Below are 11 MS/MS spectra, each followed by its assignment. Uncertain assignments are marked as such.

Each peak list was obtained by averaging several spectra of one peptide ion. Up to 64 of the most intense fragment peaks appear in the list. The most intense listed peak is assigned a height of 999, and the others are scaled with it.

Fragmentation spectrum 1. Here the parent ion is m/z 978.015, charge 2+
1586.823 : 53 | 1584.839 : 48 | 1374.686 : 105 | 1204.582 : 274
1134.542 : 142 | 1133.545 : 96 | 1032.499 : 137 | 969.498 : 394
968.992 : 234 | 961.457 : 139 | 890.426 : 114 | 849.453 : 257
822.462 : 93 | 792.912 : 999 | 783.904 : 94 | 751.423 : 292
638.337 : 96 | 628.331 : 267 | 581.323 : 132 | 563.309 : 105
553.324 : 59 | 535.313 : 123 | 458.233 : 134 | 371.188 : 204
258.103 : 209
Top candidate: EQLPIGIATAAFDGIHSSK (firm, 99%)
Formula: C87H139N23O28
Annotated peaks:
  258.10 b(2)
  371.19 b(3)
  458.23 y(4)
  553.32 a(5)
  563.31 b(5)-H2O
  581.32 b(5)
  628.33 y(6)
  638.34 b(6)
  751.42 b(7)
  783.90 y(16)-H2O++
  792.91 y(16)++
  822.46 b(8)
  849.45 y(17)++
  890.43 y(8)
  961.46 y(9)
  968.99 precursor-H2O++
  969.50 precursor-NH3++
  1032.50 y(10)
  1133.55 y(11)
  1204.58 y(12)
  1374.69 y(14)

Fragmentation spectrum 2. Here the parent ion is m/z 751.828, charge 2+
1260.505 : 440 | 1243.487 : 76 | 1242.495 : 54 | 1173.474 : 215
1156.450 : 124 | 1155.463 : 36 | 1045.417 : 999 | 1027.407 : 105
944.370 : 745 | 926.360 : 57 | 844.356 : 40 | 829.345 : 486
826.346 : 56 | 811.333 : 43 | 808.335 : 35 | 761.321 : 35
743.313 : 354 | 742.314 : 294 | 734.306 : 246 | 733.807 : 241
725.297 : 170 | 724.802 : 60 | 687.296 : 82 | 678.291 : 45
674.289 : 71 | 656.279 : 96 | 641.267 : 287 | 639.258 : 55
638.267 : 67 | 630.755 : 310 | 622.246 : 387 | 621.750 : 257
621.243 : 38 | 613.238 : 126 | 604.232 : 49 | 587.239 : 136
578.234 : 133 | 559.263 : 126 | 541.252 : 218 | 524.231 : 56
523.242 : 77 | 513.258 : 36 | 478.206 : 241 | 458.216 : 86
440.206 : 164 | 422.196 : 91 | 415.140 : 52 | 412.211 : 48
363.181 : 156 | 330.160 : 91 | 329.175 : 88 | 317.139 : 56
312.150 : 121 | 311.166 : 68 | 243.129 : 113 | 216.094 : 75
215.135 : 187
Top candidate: ELSQTDSTYDSEK (firm, 99%)
Formula: C61H95N15O29
Annotated peaks:
  215.14 a(2)
  216.09 int SQ
  243.13 b(2)
  311.17 int LSQ-H2O
  312.15 b(3)-H2O
  317.14 int SQT
  329.18 int LSQ
  330.16 b(3)
  363.18 y(3)
  440.21 b(4)-H2O
  458.22 b(4)
  478.21 y(4)
  541.25 b(5)-H2O
  559.26 b(5)
  578.23 y(10)-H2O++
  587.24 y(10)++
  621.75 y(11)-H2O++
  622.25 y(11)-NH3++
  630.76 y(11)++
  641.27 y(5)
  656.28 b(6)-H2O
  674.29 b(6)
  678.29 y(12)-H2O++
  687.30 y(12)++
  742.31 y(6)
  761.32 b(7)
  811.33 y(7)-H2O
  829.35 y(7)
  844.36 b(8)-H2O
  926.36 y(8)-H2O
  944.37 y(8)
  1027.41 y(9)-H2O
  1045.42 y(9)
  1155.46 y(10)-H2O
  1156.45 y(10)-NH3
  1173.47 y(10)
  1242.50 y(11)-H2O
  1243.49 y(11)-NH3
  1260.51 y(11)

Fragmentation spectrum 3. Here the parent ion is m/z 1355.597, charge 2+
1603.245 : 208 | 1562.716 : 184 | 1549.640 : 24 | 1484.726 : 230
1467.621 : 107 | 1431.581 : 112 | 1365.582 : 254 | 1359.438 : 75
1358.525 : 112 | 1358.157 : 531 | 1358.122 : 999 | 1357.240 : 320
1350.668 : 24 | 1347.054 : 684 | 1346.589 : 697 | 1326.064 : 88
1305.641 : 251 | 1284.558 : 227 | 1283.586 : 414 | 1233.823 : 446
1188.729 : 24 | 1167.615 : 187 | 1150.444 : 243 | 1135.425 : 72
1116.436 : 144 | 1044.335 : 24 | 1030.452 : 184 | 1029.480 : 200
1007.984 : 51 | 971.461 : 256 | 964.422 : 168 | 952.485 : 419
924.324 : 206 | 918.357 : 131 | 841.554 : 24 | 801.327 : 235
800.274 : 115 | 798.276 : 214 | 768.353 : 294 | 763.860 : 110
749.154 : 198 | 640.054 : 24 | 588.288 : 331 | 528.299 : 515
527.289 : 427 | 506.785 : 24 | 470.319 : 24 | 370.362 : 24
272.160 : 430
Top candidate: FWDMDNNNILTTTDC[Carbamidomethyl]DGGLPASPR (tentative, 60%)
Annotated peaks:
  527.29 y(5)
  1029.48 y(10)
  1150.44 b(9)
  1346.59 y(13)
  1347.05 precursor-NH3++
  1549.64 b(13)-NH3

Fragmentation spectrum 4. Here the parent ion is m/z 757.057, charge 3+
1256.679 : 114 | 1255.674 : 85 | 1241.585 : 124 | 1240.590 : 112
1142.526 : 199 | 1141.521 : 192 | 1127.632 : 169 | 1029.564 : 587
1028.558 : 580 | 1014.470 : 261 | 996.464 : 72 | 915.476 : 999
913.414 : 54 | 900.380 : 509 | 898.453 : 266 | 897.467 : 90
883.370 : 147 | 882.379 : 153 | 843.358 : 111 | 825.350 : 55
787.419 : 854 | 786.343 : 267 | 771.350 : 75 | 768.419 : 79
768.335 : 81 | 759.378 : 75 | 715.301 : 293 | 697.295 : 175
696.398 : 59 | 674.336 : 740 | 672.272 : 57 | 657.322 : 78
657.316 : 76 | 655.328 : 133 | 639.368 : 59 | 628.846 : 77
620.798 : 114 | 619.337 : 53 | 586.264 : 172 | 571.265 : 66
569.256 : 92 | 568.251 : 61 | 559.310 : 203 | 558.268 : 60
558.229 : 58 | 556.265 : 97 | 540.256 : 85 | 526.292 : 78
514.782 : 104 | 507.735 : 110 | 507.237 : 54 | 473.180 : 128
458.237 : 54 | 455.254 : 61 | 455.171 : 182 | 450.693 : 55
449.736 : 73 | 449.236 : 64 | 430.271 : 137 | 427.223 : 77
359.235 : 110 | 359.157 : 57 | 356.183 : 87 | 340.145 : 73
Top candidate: EVEDLEAGGIQ[Deamidated]VIQIDEAALR (firm, 99%)
Formula: C97H161N25O37
Annotated peaks:
  340.15 b(3)-H2O
  359.24 y(3)
  430.27 y(4)
  449.24 y(8)-H2O++
  449.74 y(8)-NH3++
  455.17 b(4)-H2O
  458.24 y(8)++
  473.18 b(4)
  514.78 y(9)++
  558.27 a(5)
  559.31 y(5)
  568.25 b(5)-H2O
  586.26 b(5)
  628.85 y(11)++
  657.32 y(6)-NH3
  674.34 y(6)
  697.30 b(6)-H2O
  715.30 b(6)
  768.34 b(7)-H2O
  786.34 b(7)
  787.42 y(7)
  825.35 b(8)-H2O
  843.36 b(8)
  882.38 b(9)-H2O
  883.37 b(9)-H2O M+1
  897.47 y(8)-H2O
  898.45 y(8)-NH3
  900.38 b(9)
  915.48 y(8)
  1028.56 y(9)
  1029.56 y(9) M+1
  1127.63 y(10)
  1241.59 b(12)
  1256.68 y(11)

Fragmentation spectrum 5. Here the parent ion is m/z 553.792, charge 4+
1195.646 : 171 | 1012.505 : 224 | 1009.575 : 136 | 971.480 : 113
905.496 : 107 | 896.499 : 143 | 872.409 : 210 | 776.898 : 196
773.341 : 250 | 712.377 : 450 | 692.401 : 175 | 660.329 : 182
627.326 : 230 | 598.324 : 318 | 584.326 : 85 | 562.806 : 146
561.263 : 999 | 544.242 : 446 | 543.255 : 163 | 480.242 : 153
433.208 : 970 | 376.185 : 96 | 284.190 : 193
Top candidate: GILQPHHILDALDEVQGSGGR (firm, 99%)
Formula: C95H154N30O31
Annotated peaks:
  284.19 b(3)
  376.19 y(4)
  433.21 y(5)
  543.26 y(6)-H2O
  544.24 y(6)-NH3
  561.26 y(6)
  562.81 b(10)++
  598.32 b(11)++
  660.33 y(7)
  712.38 b(13)++
  776.90 b(14)++
  896.50 b(8)
  1009.58 b(9)
  1012.51 y(19)-H2O++
  1195.65 b(11)

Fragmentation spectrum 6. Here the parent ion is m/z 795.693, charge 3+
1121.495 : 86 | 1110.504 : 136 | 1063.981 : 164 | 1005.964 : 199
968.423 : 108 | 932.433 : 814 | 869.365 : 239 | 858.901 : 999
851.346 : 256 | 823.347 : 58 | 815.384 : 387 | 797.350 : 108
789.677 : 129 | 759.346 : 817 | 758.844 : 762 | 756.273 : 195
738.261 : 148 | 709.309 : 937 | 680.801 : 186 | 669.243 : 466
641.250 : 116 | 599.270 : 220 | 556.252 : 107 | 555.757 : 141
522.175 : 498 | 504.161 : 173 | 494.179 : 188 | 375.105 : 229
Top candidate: GSDDFFSIVGYSPEDLTQHDR (good, 90%)
Formula: C104H149N27O38
Annotated peaks:
  375.11 b(4)
  494.18 a(5)
  504.16 b(5)-H2O
  522.18 b(5)
  555.76 y(9)++
  556.25 int PEDLT
  599.27 y(10)++
  641.25 a(6)
  669.24 b(6)
  680.80 y(11)++
  709.31 y(12)++
  738.26 b(7)-H2O
  756.27 b(7)
  758.84 y(13)++
  759.35 y(13)++ M+1
  789.68 precursor-H2O+++
  815.38 y(14)++
  851.35 b(8)-H2O
  858.90 y(15)++
  932.43 y(16)++
  968.42 b(9)
  1005.96 y(17)++
  1110.50 y(9)

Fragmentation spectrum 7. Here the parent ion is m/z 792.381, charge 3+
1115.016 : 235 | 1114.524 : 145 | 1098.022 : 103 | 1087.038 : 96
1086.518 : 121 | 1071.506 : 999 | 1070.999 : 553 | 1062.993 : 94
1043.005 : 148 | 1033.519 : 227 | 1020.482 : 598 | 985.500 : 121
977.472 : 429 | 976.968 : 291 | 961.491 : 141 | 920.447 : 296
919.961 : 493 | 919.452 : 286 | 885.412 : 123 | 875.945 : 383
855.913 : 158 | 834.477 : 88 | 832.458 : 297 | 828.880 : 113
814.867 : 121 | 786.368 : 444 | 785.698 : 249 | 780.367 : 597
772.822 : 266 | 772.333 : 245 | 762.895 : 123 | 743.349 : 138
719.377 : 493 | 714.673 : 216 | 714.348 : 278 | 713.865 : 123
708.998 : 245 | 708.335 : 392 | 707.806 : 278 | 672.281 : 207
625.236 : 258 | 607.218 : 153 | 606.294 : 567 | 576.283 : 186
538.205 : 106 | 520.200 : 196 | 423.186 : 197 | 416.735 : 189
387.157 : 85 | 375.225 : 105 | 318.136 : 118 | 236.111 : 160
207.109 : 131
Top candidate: FSTSDSPEVHANAAEILC[Carbamidomethyl]AVTR (firm, 99%)
Formula: C100H159N29O36S
Annotated peaks:
  207.11 a(2)
  318.14 b(3)-H2O
  375.23 y(3)
  416.74 y(7)++
  423.19 b(4)
  520.20 b(5)-H2O
  538.21 b(5)
  606.29 y(5)
  607.22 b(6)-H2O
  625.24 b(6)
  672.28 b(13)++
  707.81 b(14)++
  714.35 y(20)+++
  714.67 y(20)+++ M+1
  719.38 y(6)
  743.35 y(21)+++
  762.90 y(14)++
  772.33 b(15)++
  772.82 b(15)++ M+1
  786.37 precursor-H2O+++
  828.88 b(16)++
  832.46 y(7)
  875.95 y(16)++
  885.41 b(17)++
  919.45 y(17)++
  919.96 y(17)++ M+1
  920.45 y(17)++ M+2
  961.49 y(8)
  976.97 y(18)++
  977.47 y(18)++ M+1
  1020.48 y(19)++
  1071.00 y(20)++
  1071.51 y(20)++ M+1
  1114.52 y(21)++
  1115.02 y(21)++ M+1

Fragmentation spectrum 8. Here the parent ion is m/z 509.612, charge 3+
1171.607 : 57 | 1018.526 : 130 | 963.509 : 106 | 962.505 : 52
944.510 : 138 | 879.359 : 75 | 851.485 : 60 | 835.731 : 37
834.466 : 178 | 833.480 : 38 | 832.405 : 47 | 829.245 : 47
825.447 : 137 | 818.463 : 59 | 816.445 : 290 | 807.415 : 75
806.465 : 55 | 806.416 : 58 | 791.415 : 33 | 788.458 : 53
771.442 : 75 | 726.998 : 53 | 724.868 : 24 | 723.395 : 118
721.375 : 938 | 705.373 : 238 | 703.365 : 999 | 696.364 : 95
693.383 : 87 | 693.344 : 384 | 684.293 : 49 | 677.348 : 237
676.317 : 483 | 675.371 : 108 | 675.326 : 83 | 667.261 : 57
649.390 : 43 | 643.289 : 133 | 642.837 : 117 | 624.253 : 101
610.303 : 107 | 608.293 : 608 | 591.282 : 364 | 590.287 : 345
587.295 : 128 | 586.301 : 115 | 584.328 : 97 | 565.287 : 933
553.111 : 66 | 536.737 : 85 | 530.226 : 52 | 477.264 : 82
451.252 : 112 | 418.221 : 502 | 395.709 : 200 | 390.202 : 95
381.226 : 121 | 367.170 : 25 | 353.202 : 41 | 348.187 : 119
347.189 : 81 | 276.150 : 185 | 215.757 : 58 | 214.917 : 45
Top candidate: EILHDLLQFAAEK (firm, 99%)
Formula: C70H111N17O21
Annotated peaks:
  276.15 y(2)
  347.19 y(3)
  418.22 y(4)
  451.25 y(8)-H2O++
  565.29 y(5)
  586.30 y(10)++
  590.29 b(5)-H2O
  608.29 b(5)
  642.84 y(11)++
  675.33 y(6)-H2O
  676.32 y(6)-NH3
  693.34 y(6)
  693.38 a(6)
  703.37 b(6)-H2O
  721.38 b(6)
  806.42 y(7)
  806.47 a(7)
  816.45 b(7)-H2O
  834.47 b(7)
  944.51 b(8)-H2O
  962.51 b(8)
  1171.61 y(10)

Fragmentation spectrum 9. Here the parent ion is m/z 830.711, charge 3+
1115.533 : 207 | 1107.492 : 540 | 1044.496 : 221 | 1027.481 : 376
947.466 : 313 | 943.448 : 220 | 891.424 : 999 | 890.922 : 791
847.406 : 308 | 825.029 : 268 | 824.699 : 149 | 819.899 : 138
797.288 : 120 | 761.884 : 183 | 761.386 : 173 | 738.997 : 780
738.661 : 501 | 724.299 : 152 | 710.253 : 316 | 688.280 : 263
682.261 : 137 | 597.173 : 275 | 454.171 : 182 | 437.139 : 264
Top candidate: FEC[Carbamidomethyl]C[Carbamidomethyl]LSGDGLHVATGSYSNLFR (good, 90%)
Formula: C107H160N30O35S2
Annotated peaks:
  437.14 b(3)
  597.17 b(4)
  682.26 a(5)
  688.28 b(12)++
  710.25 b(5)
  738.66 y(20)+++
  739.00 y(20)+++ M+1
  761.39 y(14)++
  761.88 y(14)++ M+1
  797.29 b(6)
  824.70 precursor-H2O+++
  825.03 precursor-NH3+++
  847.41 y(16)++
  890.92 y(17)++
  891.42 y(17)++ M+1
  943.45 y(8)
  947.47 y(18)++
  1027.48 y(19)++
  1044.50 y(9)
  1107.49 y(20)++
  1115.53 y(10)

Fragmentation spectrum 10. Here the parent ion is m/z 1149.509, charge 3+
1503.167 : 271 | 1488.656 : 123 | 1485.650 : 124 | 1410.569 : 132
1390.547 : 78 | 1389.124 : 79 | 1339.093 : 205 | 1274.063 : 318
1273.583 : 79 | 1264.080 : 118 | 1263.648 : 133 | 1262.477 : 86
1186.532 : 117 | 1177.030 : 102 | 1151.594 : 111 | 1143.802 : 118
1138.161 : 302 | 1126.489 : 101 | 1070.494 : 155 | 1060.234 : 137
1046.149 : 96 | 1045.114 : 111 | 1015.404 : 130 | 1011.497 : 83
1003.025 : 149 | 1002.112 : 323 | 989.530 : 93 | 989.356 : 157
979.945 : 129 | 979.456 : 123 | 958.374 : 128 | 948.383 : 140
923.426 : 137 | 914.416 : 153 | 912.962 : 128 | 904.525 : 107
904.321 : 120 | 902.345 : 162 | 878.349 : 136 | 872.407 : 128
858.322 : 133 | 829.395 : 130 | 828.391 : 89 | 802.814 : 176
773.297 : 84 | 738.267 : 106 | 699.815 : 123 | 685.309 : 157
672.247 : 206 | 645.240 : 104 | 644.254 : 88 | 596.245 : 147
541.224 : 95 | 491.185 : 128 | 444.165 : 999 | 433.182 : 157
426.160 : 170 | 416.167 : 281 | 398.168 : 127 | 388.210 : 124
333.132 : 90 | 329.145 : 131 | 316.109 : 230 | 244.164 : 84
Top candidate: EDAQPMTESSNAEVNTSSAVAAGESESHEIGSPK (good, 90%)
Formula: C138H220N40O61S
Annotated peaks:
  244.16 y(2)
  316.11 b(3)
  329.15 int AAGE
  388.21 y(4)
  416.17 a(4)
  426.16 b(4)-H2O
  444.17 b(4)
  541.22 b(5)
  644.25 a(6)
  672.25 b(6)
  699.82 y(14)++
  773.30 b(7)
  828.39 y(17)++
  902.35 b(8)
  979.46 y(20)++
  979.95 y(20)++ M+1
  989.36 b(9)
  1070.49 y(10)
  1143.80 precursor-NH3+++
  1177.03 y(24)-H2O++
  1264.08 y(26)-H2O++
  1390.55 b(13)

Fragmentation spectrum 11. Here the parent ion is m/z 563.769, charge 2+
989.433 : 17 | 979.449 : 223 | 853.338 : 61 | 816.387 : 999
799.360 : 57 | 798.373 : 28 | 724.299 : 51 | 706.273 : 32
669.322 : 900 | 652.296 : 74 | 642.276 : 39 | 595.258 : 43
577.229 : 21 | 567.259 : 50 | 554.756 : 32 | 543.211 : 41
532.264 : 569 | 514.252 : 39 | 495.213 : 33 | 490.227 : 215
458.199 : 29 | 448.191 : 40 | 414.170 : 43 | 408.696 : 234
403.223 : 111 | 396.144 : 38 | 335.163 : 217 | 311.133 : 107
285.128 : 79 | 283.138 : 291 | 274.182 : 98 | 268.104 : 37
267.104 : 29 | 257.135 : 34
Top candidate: FYFHEEVR (firm, 99%)
Formula: C54H71N13O14
Annotated peaks:
  257.14 int FH-CO
  267.10 int HE
  274.18 y(2)
  283.14 a(2)
  285.13 int FH
  311.13 b(2)
  335.16 y(5)++
  396.14 int HEE
  403.22 y(3)
  408.70 y(6)++
  414.17 int FHE
  448.19 int YFH
  458.20 b(3)
  490.23 y(7)++
  495.21 int HEEV
  514.25 y(4)-H2O
  532.26 y(4)
  543.21 int FHEE
  554.76 precursor-H2O++
  567.26 a(4)
  577.23 int YFHE
  595.26 b(4)
  652.30 y(5)-NH3
  669.32 y(5)
  724.30 b(5)
  798.37 y(6)-H2O
  799.36 y(6)-NH3
  816.39 y(6)
  853.34 b(6)
  979.45 y(7)

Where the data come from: The analysed material came from Zea mays. Precursors were fragmented using CID.